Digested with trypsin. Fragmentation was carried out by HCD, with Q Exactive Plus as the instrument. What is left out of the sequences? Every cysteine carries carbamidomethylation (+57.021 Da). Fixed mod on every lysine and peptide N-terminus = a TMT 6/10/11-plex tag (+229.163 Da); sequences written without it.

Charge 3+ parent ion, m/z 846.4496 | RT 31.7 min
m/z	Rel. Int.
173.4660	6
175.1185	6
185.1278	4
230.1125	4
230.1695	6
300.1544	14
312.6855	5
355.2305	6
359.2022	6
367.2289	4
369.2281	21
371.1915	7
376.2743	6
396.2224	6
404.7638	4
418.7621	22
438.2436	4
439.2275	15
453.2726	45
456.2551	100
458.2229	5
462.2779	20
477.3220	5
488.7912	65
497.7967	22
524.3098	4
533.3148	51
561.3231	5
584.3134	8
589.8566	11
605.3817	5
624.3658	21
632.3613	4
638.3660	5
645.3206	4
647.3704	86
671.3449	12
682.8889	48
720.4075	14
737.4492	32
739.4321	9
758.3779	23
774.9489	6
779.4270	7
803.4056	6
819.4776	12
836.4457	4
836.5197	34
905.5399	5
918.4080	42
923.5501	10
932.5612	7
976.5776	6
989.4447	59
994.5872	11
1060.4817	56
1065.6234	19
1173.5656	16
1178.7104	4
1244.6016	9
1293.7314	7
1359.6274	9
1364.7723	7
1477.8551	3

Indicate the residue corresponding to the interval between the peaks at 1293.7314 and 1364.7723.
Observed difference: 71.0409. Matching residue: alanine (A). Residue mass: 71.0371.

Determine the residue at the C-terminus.
It is arginine (R).

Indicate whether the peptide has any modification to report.
None.

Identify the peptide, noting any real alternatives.
HSGLLVSAALDALAACSSQPPSR 99%

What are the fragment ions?
175.1185 y_1, 185.1278 int. AL, 230.1125 int. SAA, 230.1695 whole tag, 300.1544 int. ALD, 312.6855 b_4++, 359.2022 y_3, 367.2289 b_1, 369.2281 b_5++, 371.1915 int. AALD, 418.7621 b_6++, 438.2436 y_4-H2O, 439.2275 y_4-NH3, 453.2726 b_7-H2O++, 456.2551 y_4, 462.2779 b_7++, 488.7912 b_8-H2O++, 497.7967 b_8++, 524.3098 b_9-H2O++, 533.3148 b_9++, 584.3134 y_5, 589.8566 b_10++, 624.3658 b_4, 638.3660 b_11-H2O++, 647.3704 b_11++, 671.3449 y_6, 682.8889 b_12++, 737.4492 b_5, 739.4321 b_13++, 758.3779 y_7, 774.9489 b_14++, 836.5197 b_6, 905.5399 b_7-H2O, 918.4080 y_8, 923.5501 b_7, 976.5776 b_8-H2O, 989.4447 y_9, 994.5872 b_8, 1060.4817 y_10, 1065.6234 b_9, 1173.5656 y_11, 1178.7104 b_10, 1244.6016 y_12, 1293.7314 b_11, 1359.6274 y_13, 1364.7723 b_12, 1477.8551 b_13

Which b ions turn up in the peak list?
b1, b4, b5, b6, b7, b8, b9, b10, b11, b12, b13 and b14.

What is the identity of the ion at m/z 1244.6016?
Assignment for m/z 1244.6016: y_12, i.e. the last 12 residues (ALAACSSQPPSR), charge 1+.

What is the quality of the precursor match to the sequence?
Since the calculated m/z is 846.4496, the error works out to 0.0 ppm.

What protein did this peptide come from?
Indoleamine 2,3-dioxygenase-like protein (CTHT_0051700, G0SDG5, Chaetomium thermophilum), residues 210 to 232.